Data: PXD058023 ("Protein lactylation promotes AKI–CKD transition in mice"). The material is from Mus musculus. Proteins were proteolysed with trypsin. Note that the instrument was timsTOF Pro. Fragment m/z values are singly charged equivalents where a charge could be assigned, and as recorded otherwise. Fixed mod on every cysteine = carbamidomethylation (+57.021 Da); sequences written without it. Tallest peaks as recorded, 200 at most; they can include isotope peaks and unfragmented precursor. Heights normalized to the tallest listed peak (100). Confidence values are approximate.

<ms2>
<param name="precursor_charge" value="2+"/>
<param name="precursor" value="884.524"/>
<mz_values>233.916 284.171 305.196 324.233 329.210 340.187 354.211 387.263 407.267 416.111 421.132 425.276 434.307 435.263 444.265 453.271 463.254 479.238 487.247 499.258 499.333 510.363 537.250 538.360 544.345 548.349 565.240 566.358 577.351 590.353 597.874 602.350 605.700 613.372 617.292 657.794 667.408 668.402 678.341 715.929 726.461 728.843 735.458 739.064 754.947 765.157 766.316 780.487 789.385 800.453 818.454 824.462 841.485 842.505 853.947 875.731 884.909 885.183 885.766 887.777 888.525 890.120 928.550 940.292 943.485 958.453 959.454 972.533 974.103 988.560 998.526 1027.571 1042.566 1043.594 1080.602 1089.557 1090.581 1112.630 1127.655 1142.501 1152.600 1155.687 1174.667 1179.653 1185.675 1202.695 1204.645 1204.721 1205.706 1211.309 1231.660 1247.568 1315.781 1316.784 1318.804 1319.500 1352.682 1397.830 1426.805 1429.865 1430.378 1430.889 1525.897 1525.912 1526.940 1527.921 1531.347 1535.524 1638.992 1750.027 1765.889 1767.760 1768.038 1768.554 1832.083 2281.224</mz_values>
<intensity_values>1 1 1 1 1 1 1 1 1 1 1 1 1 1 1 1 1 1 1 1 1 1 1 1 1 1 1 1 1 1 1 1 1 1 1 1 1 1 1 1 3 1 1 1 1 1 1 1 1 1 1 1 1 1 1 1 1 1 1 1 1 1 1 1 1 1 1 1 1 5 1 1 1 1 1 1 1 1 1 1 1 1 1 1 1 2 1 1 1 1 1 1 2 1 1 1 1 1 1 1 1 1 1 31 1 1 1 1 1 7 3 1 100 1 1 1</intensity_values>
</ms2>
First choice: EIPIIK[+86.0368]FDLNKPVR
Certainty: tentative, 40%
Annotation:
prec	1768.038
y12	1525.912
y8	988.560
y6	726.461
y10	1315.781
y9	1202.695
y7	841.485
b4	453.271
b6	780.487
b5	566.358
PIIK[+86.0368]FD internal	800.453
a5	538.360
a4	425.276
y5	613.372
b3	340.187
y10 isotope	1316.784
y4	499.333
y12-NH3²⁺	754.947
y13	1638.992
b5-H2O	548.349
b4-H2O	435.263
y3-NH3	354.211
y7-NH3	824.462
y9-NH3	1185.675